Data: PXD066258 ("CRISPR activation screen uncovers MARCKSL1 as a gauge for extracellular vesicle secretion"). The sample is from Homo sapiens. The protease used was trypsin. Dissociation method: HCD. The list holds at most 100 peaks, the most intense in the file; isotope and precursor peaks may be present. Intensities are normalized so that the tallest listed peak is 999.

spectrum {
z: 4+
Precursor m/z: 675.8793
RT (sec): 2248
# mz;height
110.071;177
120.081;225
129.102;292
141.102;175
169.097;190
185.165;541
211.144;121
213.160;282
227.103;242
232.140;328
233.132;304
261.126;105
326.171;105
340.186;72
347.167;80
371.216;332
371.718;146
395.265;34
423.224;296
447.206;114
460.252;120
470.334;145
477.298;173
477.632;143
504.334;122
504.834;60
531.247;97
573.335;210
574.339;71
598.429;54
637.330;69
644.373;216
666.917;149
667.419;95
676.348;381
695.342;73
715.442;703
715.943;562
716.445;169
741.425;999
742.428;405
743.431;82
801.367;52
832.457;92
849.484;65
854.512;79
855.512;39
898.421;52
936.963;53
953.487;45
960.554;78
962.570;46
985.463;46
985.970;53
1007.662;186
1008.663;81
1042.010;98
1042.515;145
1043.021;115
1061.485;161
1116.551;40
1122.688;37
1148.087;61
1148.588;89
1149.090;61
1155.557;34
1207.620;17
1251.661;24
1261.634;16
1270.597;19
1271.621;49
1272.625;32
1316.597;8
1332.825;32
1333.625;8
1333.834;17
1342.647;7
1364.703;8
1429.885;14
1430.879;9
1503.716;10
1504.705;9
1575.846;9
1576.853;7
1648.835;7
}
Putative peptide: M(+15.99)IWWANKDPLPPLDPQAIKPILK
Conf.: very likely
Elemental formula: C129H202N30O31S; Calculated monoisotopic mass: 2699.4873 Da; Precursor neutral mass: 2699.488 Da; Stretches of unproven order: M1-I2, W4-D8, P9-L10, P12-L13, P15-I18, P20-K23
Ions assigned: y1-H2O at 129.102; a2 at 233.132; b2 at 261.126; DPL internal at 326.171; DPLP internal at 423.224; b3 at 447.206; y4 at 470.334; y13+++ at 477.298; y13+++ 13C at 477.632; y9++ at 504.334; y9++ 13C at 504.834; b8++ at 531.247; y5 at 598.429; y12++ at 666.917; y12++ 13C at 667.419; y13++ at 715.442; y13++ 13C at 715.943; y13++ 13C2 at 716.445; y9 at 1007.662; y9 13C at 1008.663; b8 at 1061.485; y10 at 1122.688; b10-CH4SO at 1207.620; b10 at 1271.621; b10 13C at 1272.625; y12 at 1332.825; y12 13C at 1333.834; y13 at 1429.885; y13 13C at 1430.879